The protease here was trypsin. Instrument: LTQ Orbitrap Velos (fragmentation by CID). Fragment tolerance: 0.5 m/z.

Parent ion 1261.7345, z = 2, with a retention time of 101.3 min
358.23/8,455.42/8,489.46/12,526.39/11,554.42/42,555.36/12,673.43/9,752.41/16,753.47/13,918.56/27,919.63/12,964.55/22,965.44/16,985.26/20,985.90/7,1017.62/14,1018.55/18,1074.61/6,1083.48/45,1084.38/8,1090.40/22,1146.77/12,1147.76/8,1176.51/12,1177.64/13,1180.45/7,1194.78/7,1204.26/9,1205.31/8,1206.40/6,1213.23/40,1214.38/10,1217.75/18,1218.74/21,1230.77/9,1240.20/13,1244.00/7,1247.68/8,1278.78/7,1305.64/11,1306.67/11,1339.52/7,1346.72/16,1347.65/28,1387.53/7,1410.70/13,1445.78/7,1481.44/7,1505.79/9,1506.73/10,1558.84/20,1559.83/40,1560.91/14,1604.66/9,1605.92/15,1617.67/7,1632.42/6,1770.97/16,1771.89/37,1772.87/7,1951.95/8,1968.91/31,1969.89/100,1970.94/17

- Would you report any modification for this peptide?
  Yes. Present: a TMT 6/10/11-plex tag on the N-terminus and a TMT 6/10/11-plex tag on K20.

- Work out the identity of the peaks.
  358.23 [b1]; 455.42 [b2]; 489.46 [y2]; 526.39 [a3]; 554.42 [b3]; 555.36 [b3 isotope]; 673.43 [y4]; 752.41 [b5]; 918.56 [y7]; 919.63 [y7 isotope]; 964.55 [b7]; 965.44 [b7 isotope]; 985.26 [y17(2+)]; 1017.62 [y8]; 1083.48 [y19(2+)]; 1146.77 [y9]; 1147.76 [y9 isotope]; 1176.51 [b9]; 1217.75 [y10]; 1305.64 [b10]; 1346.72 [y11]; 1445.78 [y12]; 1505.79 [b12]; 1506.73 [b12 isotope]; 1558.84 [y13]; 1770.97 [y15]; 1951.95 [y17-NH3]; 1968.91 [y17]

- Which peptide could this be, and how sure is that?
  (+229.16)-QPVPTPDLVEAEVGSTALLK(+229.16)
Certainty: 0.99

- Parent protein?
  Cell surface glycoprotein MUC18 (Mcam, Q8R2Y2), residues 30 to 49.